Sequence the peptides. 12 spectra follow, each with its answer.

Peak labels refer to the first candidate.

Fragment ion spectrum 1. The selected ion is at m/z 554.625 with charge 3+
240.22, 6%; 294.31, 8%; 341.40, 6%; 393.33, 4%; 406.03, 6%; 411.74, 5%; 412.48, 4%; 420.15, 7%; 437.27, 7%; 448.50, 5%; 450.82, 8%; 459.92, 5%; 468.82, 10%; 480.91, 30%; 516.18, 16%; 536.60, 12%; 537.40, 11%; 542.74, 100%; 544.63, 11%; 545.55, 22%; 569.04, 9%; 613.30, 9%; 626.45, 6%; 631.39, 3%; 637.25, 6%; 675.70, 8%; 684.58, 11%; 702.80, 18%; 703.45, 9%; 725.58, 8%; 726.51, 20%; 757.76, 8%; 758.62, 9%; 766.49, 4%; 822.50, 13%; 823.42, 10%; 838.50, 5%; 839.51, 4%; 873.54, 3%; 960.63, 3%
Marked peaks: 294.31 y2 +FK; 393.33 y3 +V; 726.51 y6 +GIY; 873.54 y7 +M(+15.99); 437.27 y7++; 960.63 y8 +S; 480.91 y8++; 516.18 y9++ +A; 631.39 b5; 468.82 b8++ +ASM(+15.99); 758.62 b13++; 240.22 b2-H2O; 613.30 b5-H2O; 459.92 b8-H2O++; 626.45 b11-H2O++
Best hit: EKPYIASM(+15.99)GIYVFK [high, 99%]

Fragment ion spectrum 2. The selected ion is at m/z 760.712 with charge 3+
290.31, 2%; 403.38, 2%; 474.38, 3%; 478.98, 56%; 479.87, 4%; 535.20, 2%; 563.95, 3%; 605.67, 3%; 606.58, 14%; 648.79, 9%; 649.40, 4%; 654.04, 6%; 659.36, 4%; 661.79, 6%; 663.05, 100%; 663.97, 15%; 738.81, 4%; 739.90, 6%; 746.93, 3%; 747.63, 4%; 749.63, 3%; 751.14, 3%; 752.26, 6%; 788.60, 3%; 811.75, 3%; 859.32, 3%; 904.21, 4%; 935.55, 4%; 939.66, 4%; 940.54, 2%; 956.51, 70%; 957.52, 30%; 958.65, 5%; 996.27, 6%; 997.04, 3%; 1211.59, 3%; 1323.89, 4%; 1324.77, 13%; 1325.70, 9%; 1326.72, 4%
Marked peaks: 290.31 y2 +DR; 403.38 y3 +I; 474.38 y4 +A; 659.36 y6 +NA; 788.60 y7 +E; 956.51 y9 +PA; 478.98 y9++; 535.20 y10++ +L; 563.95 y11++ +G; 1211.59 b11; 606.58 b11++; 1324.77 b12 +L; 663.05 b12++; 746.93 b14++ +PA; 811.75 b15++ +E; 904.21 b17++ +NA; 996.27 b19++ +AI; 654.04 b12-H2O++; 957.52 y9 isotope; 1325.70 b12 isotope
Best hit: VLHPMGWDAFGLPAENAAIDR [fairly high, 90%]

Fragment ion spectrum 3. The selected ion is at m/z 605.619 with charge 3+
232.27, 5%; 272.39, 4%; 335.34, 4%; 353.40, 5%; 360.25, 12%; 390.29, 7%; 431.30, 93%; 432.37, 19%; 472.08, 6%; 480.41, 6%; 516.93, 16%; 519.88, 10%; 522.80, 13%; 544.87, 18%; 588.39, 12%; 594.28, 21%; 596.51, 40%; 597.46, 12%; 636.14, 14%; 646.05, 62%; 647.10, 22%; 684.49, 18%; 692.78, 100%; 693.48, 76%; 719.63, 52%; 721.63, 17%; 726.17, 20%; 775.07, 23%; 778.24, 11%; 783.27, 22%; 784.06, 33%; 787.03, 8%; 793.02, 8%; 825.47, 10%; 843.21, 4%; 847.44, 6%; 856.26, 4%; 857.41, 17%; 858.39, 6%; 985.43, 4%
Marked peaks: 232.27 y2 +GR; 360.25 y3 +Q; 431.30 y4 +A; 480.41 y9++; 693.48 b6; 856.26 b7 +Y; 985.43 b8 +E; 636.14 b11++ +GDN; 692.78 b12++ +I; 596.51 y11-H2O++; 588.39 b5-H2O; 719.63 b13-H2O++; 432.37 y4 isotope
Best hit: KGAWYSYEGDNIAQGR [fairly high, 90%]

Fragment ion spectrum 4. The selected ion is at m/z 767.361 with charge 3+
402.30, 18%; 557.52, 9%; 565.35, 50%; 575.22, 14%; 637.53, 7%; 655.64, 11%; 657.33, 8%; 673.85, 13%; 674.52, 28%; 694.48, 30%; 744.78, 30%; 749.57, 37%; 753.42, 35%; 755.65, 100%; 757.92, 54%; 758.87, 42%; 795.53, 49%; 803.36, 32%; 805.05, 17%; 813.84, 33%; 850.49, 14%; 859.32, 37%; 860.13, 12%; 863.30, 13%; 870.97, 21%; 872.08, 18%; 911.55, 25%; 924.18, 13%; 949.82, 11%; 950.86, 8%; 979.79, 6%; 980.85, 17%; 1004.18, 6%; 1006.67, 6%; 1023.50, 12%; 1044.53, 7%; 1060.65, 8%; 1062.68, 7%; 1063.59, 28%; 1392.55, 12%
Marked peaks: 402.30 y3 +NLR; 565.35 y4 +Y; 694.48 y5 +E; 795.53 y6 +T; 1023.50 y8 +DL; 749.57 y13++; 813.84 y14++ +E; 863.30 y15++ +V; 674.52 b6; 803.36 b7 +E; 1392.55 b13; 753.42 b14++ +L; 949.82 b17++ +TEY; 1063.59 b19++ +NL; 1006.67 y8-NH3; 805.05 y14-H2O++; 1004.18 y18-H2O++; 657.33 b6-NH3; 859.32 b16-H2O++; 575.22 b5 or b11++
Best hit: QFDALVESNSGEDLTEYNLR [high, 99%]

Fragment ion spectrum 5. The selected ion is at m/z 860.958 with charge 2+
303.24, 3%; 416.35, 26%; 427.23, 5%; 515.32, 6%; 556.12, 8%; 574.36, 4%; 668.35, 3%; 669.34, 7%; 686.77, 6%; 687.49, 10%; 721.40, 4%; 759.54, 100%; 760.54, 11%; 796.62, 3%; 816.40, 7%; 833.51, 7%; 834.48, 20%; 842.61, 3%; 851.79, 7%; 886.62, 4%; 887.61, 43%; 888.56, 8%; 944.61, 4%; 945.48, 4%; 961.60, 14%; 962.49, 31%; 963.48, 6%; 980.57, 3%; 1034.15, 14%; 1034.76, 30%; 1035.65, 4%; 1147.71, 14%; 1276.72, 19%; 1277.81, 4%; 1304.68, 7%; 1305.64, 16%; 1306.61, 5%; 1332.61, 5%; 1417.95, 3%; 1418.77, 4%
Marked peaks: 303.24 y2 +QR; 416.35 y3 +I; 515.32 y4 +V; 759.54 y6 +PF; 887.61 y7 +Q; 1034.76 y8 +F; 1147.71 y9 +L; 1276.72 y10 +E; 796.62 y13++ +MAI; 687.49 b6; 834.48 b7 +F; 962.49 b8 +Q; 1305.64 b11 +PFV; 1418.77 b12 +I; 427.23 b4-H2O; 669.34 b6-H2O; 816.40 b7-H2O; 944.61 b8-H2O; 760.54 y6 isotope; 888.56 y7 isotope; 963.48 b8 isotope; 1035.65 y8 isotope; 1306.61 b11 isotope
Best hit: EMAIELFQPFVIQR [high, 99%]

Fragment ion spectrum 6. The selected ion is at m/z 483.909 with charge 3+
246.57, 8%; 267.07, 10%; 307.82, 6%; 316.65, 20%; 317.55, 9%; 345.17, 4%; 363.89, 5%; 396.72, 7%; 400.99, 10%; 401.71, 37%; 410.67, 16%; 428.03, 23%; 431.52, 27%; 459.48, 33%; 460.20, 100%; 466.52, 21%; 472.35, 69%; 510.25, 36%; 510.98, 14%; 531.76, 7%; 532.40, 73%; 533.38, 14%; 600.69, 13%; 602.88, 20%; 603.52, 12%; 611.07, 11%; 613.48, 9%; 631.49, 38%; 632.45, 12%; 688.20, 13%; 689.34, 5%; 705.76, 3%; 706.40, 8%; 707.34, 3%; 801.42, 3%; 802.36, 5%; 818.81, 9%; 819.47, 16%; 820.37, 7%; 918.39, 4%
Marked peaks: 532.40 y5; 631.49 y6 +V; 706.40 b7; 819.47 b8 +I; 410.67 b8++; 510.25 b10++ +VT; 602.88 b12++ +NA; 613.48 y6-H2O; 363.89 y7-H2O++; 801.42 b8-H2O; 802.36 b8-NH3; 460.20 y9++ or b9++; 533.38 y5 isotope; 632.45 y6 isotope; 707.34 b7 isotope; 820.37 b8 isotope
Best hit: MTNNASSIVTNAAR [high, 99%]

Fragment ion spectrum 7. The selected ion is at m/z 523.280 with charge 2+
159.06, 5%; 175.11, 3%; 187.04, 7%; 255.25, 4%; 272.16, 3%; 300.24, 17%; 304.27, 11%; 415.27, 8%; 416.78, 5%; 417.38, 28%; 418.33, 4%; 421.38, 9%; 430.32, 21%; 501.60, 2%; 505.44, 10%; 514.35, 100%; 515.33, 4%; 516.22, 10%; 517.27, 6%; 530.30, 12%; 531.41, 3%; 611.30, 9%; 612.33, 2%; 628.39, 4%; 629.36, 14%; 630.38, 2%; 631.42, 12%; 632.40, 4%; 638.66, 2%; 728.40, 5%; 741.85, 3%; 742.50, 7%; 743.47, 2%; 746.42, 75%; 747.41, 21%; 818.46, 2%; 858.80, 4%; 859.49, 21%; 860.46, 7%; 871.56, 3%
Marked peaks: 175.11 y1 +R; 304.27 y2 +E; 417.38 y3 +I; 530.30 y4 +I; 631.42 y5 +T; 746.42 y6 +D; 859.49 y7 +I; 430.32 y7++; 187.04 b2 +DA; 300.24 b3 +I; 415.27 b4 +D; 516.22 b5 +T; 629.36 b6 +I; 742.50 b7 +I; 871.56 b8 +E; 728.40 y6-H2O; 421.38 y7-H2O++; 611.30 b6-H2O; 159.06 a2; 272.16 a3; 514.35 parent-H2O++; 418.33 y3 isotope; 531.41 y4 isotope; 630.38 b6 isotope; 632.40 y5 isotope; 743.47 b7 isotope; 747.41 y6 isotope; 860.46 y7 isotope
Best hit: DAIDTIIER [high, 99%]

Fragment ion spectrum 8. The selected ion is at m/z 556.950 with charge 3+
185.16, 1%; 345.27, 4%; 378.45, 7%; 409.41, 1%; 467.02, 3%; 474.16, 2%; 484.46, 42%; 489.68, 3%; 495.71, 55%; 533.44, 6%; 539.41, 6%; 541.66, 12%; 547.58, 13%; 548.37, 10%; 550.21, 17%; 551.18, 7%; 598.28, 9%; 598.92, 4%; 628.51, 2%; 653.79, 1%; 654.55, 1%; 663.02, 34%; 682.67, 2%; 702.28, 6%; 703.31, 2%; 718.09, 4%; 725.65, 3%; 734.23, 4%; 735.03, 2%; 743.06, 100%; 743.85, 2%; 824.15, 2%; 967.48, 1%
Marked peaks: 378.45 y6++; 967.48 y8 +PD; 484.46 y8++; 541.66 y9++ +D; 598.28 y10++ +L; 663.02 y11++ +E; 743.06 y12++ +C(+57.02); 495.71 y12+++; 185.16 b2 +AL; 345.27 b3 +C(+57.02); 474.16 b4 +E; 702.28 b6 +LD; 703.31 b6 isotope
Best hit: ALC(+57.02)ELDPDNRQPLK [fairly high, 90%]

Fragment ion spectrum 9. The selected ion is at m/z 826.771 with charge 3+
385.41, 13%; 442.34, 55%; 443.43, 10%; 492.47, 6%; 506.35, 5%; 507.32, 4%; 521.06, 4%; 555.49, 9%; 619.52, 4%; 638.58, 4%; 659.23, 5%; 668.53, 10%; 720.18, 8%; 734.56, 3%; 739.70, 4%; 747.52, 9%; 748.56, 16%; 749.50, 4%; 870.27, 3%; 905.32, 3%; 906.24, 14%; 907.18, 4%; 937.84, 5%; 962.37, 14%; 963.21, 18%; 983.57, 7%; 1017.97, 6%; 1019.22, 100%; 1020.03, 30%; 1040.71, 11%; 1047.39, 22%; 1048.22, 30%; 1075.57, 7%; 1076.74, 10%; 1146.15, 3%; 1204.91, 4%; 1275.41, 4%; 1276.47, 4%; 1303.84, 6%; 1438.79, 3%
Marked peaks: 385.41 y3 +PLR; 442.34 y4 +G; 555.49 y5 +L; 668.53 y6 +L; 983.57 y9 +PFA; 492.47 y9++; 1040.71 y10 +G; 521.06 y10++; 659.23 y12++ +LY; 638.58 b12++; 1438.79 b13 +Y; 720.18 b13++; 748.56 b14++ +G; 906.24 b17++ +PFA; 962.37 b18++ +L; 1019.22 b19++ +L; 1047.39 b20++ +G; 443.43 y4 isotope
Best hit: GLEVGMAHGYFLYGPFALLGPLR [fairly high, 90%]

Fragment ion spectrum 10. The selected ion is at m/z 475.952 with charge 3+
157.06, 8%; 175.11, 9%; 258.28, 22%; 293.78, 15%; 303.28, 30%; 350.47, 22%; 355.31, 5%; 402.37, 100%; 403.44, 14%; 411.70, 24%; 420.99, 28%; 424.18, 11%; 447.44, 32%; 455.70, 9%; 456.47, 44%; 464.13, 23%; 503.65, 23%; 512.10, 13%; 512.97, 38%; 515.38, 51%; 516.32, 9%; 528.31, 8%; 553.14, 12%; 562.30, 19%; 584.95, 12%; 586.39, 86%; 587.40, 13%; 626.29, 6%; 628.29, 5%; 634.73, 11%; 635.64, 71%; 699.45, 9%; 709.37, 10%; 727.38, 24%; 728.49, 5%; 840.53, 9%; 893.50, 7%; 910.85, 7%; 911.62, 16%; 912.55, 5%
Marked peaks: 175.11 y1 +R; 303.28 y2 +Q; 402.37 y3 +V; 515.38 y4 +I; 586.39 y5 +A; 293.78 y5++; 699.45 y6 +L; 350.47 y6++; 464.13 y8++ +QV; 528.31 y9++ +E; 584.95 y10++ +L; 635.64 y11++ +T; 258.28 b3 +GVT; 628.29 b6 +LEQ; 727.38 b7 +V; 840.53 b8 +L; 420.99 b8++; 911.62 b9 +A; 456.47 b9++; 512.97 b10++ +I; 562.30 b11++ +V; 355.31 b7-H2O++; 893.50 b9-H2O; 447.44 b9-H2O++; 403.44 y3 isotope; 516.32 y4 isotope; 587.40 y5 isotope; 728.49 b7 isotope; 912.55 b9 isotope
Best hit: GVTLEQVLAIVQR [high, 99%]

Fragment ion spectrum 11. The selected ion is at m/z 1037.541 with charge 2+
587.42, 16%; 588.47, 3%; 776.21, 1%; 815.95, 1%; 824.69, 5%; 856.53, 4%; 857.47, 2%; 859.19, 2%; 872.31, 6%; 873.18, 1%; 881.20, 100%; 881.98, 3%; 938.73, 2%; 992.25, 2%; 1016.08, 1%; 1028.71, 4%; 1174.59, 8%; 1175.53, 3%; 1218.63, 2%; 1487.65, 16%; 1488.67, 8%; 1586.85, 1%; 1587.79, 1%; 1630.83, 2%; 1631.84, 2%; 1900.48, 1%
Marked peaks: 587.42 y5; 856.53 y8 +PGD; 824.69 y14++; 881.20 y15++ +I; 1218.63 b10; 1487.65 b13 +PGD; 1586.85 b14 +V; 1630.83 y14-NH3; 1028.71 parent-H2O++; 588.47 y5 isotope; 857.47 y8 isotope; 1488.67 b13 isotope; 1631.84 y14-NH3 isotope
Best hit: VVDIPSYQC(+57.02)RPGDVITVR [fairly high, 90%]

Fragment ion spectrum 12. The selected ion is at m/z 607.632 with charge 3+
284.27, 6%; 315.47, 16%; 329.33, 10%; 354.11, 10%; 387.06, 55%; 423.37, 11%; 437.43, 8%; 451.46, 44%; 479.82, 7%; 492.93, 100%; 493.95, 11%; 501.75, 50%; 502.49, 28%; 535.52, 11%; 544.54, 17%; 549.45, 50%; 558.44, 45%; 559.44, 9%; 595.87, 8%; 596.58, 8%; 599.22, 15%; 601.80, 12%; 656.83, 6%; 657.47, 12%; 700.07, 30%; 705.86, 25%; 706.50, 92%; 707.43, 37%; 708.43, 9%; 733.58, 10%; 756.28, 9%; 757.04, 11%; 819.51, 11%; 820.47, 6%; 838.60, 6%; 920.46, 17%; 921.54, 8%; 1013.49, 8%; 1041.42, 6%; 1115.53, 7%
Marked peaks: 423.37 y3 +IYK; 706.50 y6 +PAD; 819.51 y7 +L; 920.46 y8 +T; 657.47 b5; 387.06 b6++ +D; 451.46 b7++ +E; 501.75 b8++ +T; 1115.53 b9 +L; 558.44 b9++; 700.07 b12++ +PAD; 756.28 b13++ +I; 492.93 b8-H2O++; 549.45 b9-H2O++; 329.33 a3 or b5++; 601.80 parent-H2O+++; 707.43 y6 isotope; 820.47 y7 isotope; 921.54 y8 isotope
Best hit: AREYHDETLPADIYK [high, 99%]

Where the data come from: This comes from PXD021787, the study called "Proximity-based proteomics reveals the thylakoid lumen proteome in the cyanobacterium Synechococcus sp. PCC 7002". Organisms in this study: Synechococcus sp. and Picosynechococcus sp. PCC 7002. Proteins were digested with trypsin. Spectra were acquired on Q Exactive HF-X. Expect fragment mass errors of up to 0.5 m/z.